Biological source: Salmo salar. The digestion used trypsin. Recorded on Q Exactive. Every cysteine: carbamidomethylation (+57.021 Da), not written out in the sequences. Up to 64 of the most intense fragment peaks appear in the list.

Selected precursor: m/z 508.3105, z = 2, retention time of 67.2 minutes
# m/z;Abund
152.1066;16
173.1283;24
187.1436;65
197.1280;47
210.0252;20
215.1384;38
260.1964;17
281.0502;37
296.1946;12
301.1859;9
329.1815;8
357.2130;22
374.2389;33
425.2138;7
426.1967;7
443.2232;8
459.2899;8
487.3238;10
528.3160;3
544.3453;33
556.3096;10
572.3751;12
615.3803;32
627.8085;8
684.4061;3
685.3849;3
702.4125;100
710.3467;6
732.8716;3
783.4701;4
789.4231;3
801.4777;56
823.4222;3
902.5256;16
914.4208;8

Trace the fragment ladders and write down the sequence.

The 2+ precursor at m/z 508.3105 corresponds to a neutral mass of 1014.606 Da.

Starting from water plus a proton (19.018), the y series reads from the C-terminus:
y2 260.1964: +241.1786 = perhaps K + L/I (order unknown)
y3 374.2389: +114.0425 = N
y4 487.3238: +113.0849 = L/I
y5 544.3453: +57.0215 = G
y6 615.3803: +71.0350 = A
y7 702.4125: +87.0322 = S
y8 801.4777: +99.0652 = V
y9 902.5256: +101.0479 = T
From the last y ion to the intact peptide (MH+): 113.09 = L/I

These steps get as far as LTVSAGLN<gap 241.1786>, leaving the gaps open. Read L as L or I.

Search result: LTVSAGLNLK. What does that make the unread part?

Gap 241.1786 -> LK (241.179)
Its calculated mass is 1014.607 Da, and the precursor gives 1014.606.

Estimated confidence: near certain
Explained peaks:
mz,ion
260.1964,y2
374.2389,y3
487.3238,y4
544.3453,y5
615.3803,y6
702.4125,y7
801.4777,y8
902.5256,y9
215.1384,b2
357.2130,y3-NH3
684.4061,y7-H2O
685.3849,y7-NH3
783.4701,y8-H2O
197.1280,b2-H2O
296.1946,b3-H2O
187.1436,a2
329.1815,internal SAGL